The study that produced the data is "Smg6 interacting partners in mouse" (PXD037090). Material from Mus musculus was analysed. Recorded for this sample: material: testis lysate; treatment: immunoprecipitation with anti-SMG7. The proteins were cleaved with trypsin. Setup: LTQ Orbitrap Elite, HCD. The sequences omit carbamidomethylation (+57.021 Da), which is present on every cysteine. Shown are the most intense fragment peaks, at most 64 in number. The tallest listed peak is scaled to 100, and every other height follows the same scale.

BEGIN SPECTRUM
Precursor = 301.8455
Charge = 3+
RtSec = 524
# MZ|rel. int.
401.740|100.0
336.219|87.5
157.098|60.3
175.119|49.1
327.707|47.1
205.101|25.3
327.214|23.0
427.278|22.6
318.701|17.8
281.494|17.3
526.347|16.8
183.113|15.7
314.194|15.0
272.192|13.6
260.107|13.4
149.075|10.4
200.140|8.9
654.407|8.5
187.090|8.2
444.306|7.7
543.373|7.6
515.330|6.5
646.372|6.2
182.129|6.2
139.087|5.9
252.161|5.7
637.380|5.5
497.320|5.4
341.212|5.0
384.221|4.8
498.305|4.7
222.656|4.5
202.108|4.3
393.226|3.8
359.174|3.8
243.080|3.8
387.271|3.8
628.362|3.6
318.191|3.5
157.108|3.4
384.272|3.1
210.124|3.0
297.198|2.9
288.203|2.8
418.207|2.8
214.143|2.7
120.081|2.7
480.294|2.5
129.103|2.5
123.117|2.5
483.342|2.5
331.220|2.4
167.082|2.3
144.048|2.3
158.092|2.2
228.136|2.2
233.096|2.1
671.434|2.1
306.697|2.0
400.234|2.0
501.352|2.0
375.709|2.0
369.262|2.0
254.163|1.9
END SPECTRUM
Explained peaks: {"175.119": "y1 +R", "331.220": "y2 +R", "444.306": "y3 +I", "222.656": "y3 2+", "543.373": "y4 +V", "272.192": "y4 2+", "671.434": "y5 +Q", "336.219": "y5 2+", "401.740": "y6 2+ +M", "233.096": "b2 +TM", "157.108": "y1-H2O", "158.092": "y1-NH3", "314.194": "y2-NH3", "427.278": "y3-NH3", "214.143": "y3-NH3 2+", "526.347": "y4-NH3", "654.407": "y5-NH3", "327.707": "y5-NH3 2+", "393.226": "y6-NH3 2+", "205.101": "a2", "200.140": "int(QV-CO)", "228.136": "int(QV)", "260.107": "int(MQ)", "359.174": "int(MQV)", "369.262": "int(VIR)", "497.320": "int(QVIR)"}
Leading candidate: TMQVIRR [99%]
Formula: C37H70N14O10S | Precursor error: +2.9 ppm | Bond coverage: 6 of 6 | Observed mass: 902.515 Da | Order taken from the database: none